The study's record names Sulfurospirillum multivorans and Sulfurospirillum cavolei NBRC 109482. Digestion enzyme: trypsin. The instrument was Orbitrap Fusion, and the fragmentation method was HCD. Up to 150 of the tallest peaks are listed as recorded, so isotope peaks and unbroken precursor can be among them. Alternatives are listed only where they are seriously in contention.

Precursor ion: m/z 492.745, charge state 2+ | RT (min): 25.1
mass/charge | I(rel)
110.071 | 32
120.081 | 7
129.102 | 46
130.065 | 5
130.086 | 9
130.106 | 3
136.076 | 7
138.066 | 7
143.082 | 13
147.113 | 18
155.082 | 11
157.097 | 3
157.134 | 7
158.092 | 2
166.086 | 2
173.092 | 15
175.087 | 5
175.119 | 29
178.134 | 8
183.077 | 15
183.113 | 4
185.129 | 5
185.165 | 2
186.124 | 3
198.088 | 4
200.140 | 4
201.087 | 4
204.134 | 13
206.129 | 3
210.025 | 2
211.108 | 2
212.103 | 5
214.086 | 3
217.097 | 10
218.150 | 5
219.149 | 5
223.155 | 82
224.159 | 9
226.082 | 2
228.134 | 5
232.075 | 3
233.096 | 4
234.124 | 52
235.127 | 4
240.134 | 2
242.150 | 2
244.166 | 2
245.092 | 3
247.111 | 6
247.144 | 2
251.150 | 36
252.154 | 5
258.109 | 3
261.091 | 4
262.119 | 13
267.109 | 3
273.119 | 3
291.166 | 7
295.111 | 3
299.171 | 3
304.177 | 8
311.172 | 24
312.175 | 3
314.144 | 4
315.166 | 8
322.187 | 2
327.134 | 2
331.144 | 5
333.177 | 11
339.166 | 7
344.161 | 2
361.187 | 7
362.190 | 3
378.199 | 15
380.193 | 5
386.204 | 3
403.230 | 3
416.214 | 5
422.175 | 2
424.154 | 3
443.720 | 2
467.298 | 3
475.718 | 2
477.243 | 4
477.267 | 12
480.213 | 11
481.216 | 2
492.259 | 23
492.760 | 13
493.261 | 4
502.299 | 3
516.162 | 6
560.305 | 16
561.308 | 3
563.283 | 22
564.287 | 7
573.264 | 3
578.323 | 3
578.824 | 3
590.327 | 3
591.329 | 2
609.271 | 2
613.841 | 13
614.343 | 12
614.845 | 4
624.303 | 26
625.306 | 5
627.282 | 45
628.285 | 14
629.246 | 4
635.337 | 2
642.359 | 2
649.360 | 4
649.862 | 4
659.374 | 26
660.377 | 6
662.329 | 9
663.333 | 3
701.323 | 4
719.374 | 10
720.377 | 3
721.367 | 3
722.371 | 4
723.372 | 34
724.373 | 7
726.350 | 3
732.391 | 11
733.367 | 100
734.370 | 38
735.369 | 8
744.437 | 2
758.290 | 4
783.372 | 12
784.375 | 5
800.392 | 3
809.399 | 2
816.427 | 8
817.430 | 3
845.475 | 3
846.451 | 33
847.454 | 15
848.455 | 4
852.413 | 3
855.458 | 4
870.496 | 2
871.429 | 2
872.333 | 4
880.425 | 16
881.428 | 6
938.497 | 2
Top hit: NFVM(ox)VSSGK - almost certain
Modifications: oxidation on M4; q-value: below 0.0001; From protein: Iron-sulfur cluster carrier protein (SMUL_2402, A0AA86AQ77); Protein's organism: Sulfurospirillum multivorans; Precursor neutral mass: 983.475 Da
Fragment ions: imm(F) at 120.08; y1-18 at 129.10; y1-17 at 130.09; y1-18 M+1 at 130.11; y1 at 147.11; y2-18 at 186.12; y2 at 204.13; a2 at 234.12; a2 M+1 at 235.13; b2-17 at 245.09; b2 at 262.12; y3 at 291.17; b3-17 at 344.16; b3 at 361.19; b3 M+1 at 362.19; y4 at 378.20; y5 at 477.27; y6-64 at 560.31; y6-64 M+1 at 561.31; y6 at 624.30; y6 M+1 at 625.31; y7-64 at 659.37; y7-64 M+1 at 660.38; y7 at 723.37; y7 M+1 at 724.37
Probably co-isolated: HIAC(cam)VLDR [z=2] - y1 at 175.12; b2 at 251.15; b3 at 322.19; y3 at 403.23; y4 at 502.30; y5 at 662.33; y6 at 733.37; b7 at 809.40; y7 at 846.45